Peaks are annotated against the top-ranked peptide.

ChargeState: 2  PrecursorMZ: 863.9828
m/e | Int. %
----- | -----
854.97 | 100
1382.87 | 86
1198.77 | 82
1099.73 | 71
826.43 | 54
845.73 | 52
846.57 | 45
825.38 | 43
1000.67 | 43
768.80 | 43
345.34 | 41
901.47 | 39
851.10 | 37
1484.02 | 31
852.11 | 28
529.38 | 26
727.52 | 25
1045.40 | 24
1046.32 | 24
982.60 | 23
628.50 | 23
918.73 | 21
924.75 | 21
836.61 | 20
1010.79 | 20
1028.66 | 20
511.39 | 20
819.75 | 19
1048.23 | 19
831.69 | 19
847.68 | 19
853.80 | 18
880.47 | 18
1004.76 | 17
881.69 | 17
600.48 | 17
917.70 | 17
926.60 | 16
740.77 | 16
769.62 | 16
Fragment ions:
345.34,y3
600.48,y6
901.47,y9
1000.67,y10
1099.73,y11
1198.77,y12
628.50,b7
727.52,b8
826.43,b9
1028.66,b11
1382.87,b15
1484.02,b16
982.60,y10-H2O
511.39,b6-H2O or y5-H2O
529.38,b6 or y5
854.97,prec-H2O 2+
Possible sequences:
#1 SGGVDIVVVDSVAALTPK - 99%
Mods: none; Chemical formula: C76H131N19O26; Calculated mass: 1725.9513 Da; Error: -0.1 ppm; Intensity explained: 54%; Bonds covered: 8 of 17; Residues whose order the peaks leave open: S1-I6, D10-S11, A13-L15, P17-K18

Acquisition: Species in the dataset: Bathymodiolus thermophilus and Bathymodiolus azoricus. The sample: material: gill tissue. The peptides result from digestion with trypsin. Fragments were measured at unit resolution, so match them within 0.5 m/z.